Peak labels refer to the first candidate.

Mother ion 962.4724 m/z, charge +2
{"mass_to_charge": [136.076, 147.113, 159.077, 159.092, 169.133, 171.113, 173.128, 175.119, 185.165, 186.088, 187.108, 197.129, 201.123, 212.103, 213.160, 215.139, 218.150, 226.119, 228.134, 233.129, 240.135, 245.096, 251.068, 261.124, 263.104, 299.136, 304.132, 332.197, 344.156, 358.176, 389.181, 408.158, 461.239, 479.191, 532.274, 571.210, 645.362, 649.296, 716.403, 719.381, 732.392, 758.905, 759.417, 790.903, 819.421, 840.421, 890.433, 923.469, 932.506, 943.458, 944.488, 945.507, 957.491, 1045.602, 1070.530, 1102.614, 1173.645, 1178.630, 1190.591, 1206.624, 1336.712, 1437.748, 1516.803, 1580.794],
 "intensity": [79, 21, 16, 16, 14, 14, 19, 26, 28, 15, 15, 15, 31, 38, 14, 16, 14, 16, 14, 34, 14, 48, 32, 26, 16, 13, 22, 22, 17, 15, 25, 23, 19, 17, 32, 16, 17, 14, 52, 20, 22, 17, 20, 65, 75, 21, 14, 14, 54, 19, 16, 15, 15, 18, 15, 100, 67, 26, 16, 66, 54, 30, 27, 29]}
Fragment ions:
| m/z | ion |
|---|---|
| 147.113 | y1 |
| 218.150 | y2 |
| 332.197 | y3 |
| 461.239 | y4 |
| 532.274 | y5 |
| 645.362 | y6 |
| 732.392 | y7 |
| 819.421 | y8 |
| 932.506 | y9 |
| 1045.602 | y10 |
| 1102.614 | y11 |
| 1173.645 | y12 |
| 1336.712 | y13 |
| 1580.794 | y15 |
| 790.903 | y15++ |
| 159.077 | b2 |
| 344.156 | b4 |
| 201.123 | y2-NH3 |
| 1516.803 | y15-CH4SO |
| 758.905 | y15-CH4SO++ |
| 212.103 | b3-H2O |
| 171.113 | int GL |
| 186.088 | int AN |
| 245.096 | int PM(+15.99) |
| 408.158 | int PM(+15.99)Y |
| 136.076 | immonium Y |
ID: GTANPM(+15.99)YAGLISSLAENAK (prob. 0.90)
Molecular formula: C82H134N22O29S
Error: -5.5 ppm
Intensity explained: 54%
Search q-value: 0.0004
Protein: Late endosomal/lysosomal adaptor and MAPK and MTOR activator 5 (PMEA_00004604, A0AAU9WHI3)
Observed mass: 1922.930 Da
Residues whose order the peaks leave open: G1-T2, A3-N4, P5-M6

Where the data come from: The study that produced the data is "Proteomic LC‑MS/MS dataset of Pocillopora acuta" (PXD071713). The sample comes from Pocillopora acuta. Recorded for this sample: material: whole larvae (pool of 10); time: planula larva. For digestion, trypsin was used. Measured on Q Exactive HF (HCD).